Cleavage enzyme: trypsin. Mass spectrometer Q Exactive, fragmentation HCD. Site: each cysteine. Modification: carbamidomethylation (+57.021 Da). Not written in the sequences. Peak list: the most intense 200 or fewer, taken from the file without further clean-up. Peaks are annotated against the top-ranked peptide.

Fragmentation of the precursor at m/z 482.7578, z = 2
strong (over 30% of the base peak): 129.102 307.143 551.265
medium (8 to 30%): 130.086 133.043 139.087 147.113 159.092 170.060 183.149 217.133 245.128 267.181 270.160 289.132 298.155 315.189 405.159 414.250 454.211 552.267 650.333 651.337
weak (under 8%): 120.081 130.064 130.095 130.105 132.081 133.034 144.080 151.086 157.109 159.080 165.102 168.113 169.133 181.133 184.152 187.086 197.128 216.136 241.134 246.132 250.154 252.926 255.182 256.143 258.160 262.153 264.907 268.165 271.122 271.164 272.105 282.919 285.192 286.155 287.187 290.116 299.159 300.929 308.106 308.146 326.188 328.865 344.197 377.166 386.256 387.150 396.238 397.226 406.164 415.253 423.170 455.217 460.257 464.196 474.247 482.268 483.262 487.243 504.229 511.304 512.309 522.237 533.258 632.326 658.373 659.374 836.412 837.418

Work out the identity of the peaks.
y1 147.11
y2 307.14
y3 454.21
y4 551.27
y5 650.33
y6 836.41
b3 414.25
b4 511.30
b5 658.37
y1-H2O 129.10
y1-NH3 130.09
y2-H2O 289.13
y2-NH3 290.12
y4-H2O 533.26
b2-NH3 298.16
b3-H2O 396.24
b3-NH3 397.23
a2 287.19
a3 386.26
precursor-NH3 2+ 474.25
internal VP-CO 169.13
internal VP 197.13
internal PF-CO 217.13
internal PF 245.13
internal WV-CO 258.16
internal WV 286.16
internal FC 308.11
internal VPF 344.20
internal PFC 405.16
internal VPFC 504.23
F immonium 120.08
C(cam) immonium 133.04
W immonium 159.09
internal PF isotope 246.13
b2-NH3 isotope 299.16
y2 isotope 308.15
internal PFC isotope 406.16
b3 isotope 415.25
y3 isotope 455.22
y4 isotope 552.27
y5 isotope 651.34
y6 isotope 837.42

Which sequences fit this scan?
KWVPFCK
Assignment confidence: 99%

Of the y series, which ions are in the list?
y1, y2, y3, y4, y5 and y6.

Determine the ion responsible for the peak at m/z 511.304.
Peak at m/z 511.304, assigned b4: the first 4 residues (KWVP), charge 1+.

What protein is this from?
Cellulose synthase A catalytic subunit 3 [UDP-forming] (CESA3, Q941L0), residues 398 to 404; number of other genes with the same peptide: 20.